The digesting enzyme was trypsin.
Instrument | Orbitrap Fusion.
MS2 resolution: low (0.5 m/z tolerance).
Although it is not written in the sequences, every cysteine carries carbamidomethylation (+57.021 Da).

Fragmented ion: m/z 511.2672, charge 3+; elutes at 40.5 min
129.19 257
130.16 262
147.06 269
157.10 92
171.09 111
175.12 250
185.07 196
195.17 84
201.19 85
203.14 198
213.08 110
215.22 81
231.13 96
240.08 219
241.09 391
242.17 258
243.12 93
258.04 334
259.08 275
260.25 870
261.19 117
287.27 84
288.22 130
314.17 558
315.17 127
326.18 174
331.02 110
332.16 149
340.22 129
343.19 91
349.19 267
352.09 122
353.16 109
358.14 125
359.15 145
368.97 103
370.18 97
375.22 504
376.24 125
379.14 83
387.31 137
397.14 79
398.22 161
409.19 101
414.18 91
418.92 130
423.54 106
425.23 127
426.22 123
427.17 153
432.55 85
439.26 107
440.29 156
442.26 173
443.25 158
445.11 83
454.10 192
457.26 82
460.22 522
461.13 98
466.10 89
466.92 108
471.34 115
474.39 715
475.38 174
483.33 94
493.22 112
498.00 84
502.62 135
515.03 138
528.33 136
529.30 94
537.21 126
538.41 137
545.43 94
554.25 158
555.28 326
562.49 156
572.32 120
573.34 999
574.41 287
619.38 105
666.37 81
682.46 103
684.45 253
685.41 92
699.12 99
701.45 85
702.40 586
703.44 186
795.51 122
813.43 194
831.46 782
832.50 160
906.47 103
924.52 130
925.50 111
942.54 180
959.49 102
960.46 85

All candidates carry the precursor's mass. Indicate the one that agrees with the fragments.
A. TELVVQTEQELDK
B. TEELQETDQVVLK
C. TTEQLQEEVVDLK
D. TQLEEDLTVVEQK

Chosen: C (TTEQLQEEVVDLK).

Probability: 0.99
Assigned peaks:
- 147.06: y1
- 175.12: a2
- 185.07: b2-H2O
- 203.14: b2
- 260.25: y2
- 314.17: b3-H2O
- 332.16: b3
- 375.22: y3
- 376.24: y3 M+1
- 442.26: b4-H2O
- 457.26: y4-NH3
- 460.22: b4
- 461.13: b4 M+1
- 474.39: y4
- 475.38: y4 M+1
- 555.28: b5-H2O
- 573.34: y5 or b5
- 701.45: b6
- 702.40: y6
- 703.44: y6 M+1
- 831.46: y7
- 832.50: y7 M+1
- 959.49: y8 or b8